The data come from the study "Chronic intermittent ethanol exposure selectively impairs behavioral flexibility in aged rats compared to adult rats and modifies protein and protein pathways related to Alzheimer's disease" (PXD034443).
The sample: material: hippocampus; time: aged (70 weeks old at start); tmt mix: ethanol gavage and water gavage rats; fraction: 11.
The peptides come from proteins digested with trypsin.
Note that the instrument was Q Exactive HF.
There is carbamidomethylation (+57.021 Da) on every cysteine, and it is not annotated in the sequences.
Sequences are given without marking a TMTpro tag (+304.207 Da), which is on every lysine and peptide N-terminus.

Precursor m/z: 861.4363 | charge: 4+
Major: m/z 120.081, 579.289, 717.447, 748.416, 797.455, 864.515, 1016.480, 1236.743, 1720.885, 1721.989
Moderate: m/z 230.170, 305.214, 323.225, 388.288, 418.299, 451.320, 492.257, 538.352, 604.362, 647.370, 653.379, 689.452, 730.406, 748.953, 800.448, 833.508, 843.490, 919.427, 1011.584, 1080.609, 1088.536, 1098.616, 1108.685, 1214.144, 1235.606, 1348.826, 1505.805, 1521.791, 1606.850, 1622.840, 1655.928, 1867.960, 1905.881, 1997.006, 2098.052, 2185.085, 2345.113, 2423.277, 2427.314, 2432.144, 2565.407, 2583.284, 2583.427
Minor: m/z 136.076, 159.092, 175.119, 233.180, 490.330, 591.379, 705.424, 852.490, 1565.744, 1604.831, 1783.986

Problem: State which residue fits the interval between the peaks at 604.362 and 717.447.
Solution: The gap comes to 113.085. The residue that fits is leucine or isoleucine (L/I), residue mass 113.084.

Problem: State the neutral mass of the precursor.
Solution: The calculation (m/z − 1.00728) × 4 returns 3441.716 Da.

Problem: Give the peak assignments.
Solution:
175.119: y1
492.257: y4
579.289: y5
919.427: y8
1016.480: y9
1505.805: y11
1606.850: y12
1720.885: y13
1867.960: y14
1997.006: y15
2098.052: y16
2185.085: y17
2345.113: y18
2432.144: y19
418.299: b1
604.362: b3
717.447: b4
864.515: b5
1011.584: b6
1098.616: b7
1080.609: b7-H2O
689.452: a4
490.330: internal GK
591.379: internal TGK
705.424: internal NTGK
120.081: imm F
136.076: imm Y
305.214: cleaved tag

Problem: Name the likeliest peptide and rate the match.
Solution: LEGIFFSCSTEFNTGKPPQDSPYGR (confidence 99%)

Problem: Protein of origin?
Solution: Phytanoyl-CoA hydroxylase-interacting protein-like (Phyhipl, Q6AYN4), residues 224 to 248 (not unique: other genes encoding it, 1).

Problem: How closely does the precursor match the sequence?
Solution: The calculated m/z comes out at 861.4363, for an error of 0.0 ppm.

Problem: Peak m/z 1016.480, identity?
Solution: Peak at m/z 1016.480, assigned y9: the last 9 residues (PPQDSPYGR), charge 1+.

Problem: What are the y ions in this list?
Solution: y1, y4, y5, y8, y9, y11, y12, y13, y14, y15, y16, y17, y18 and y19.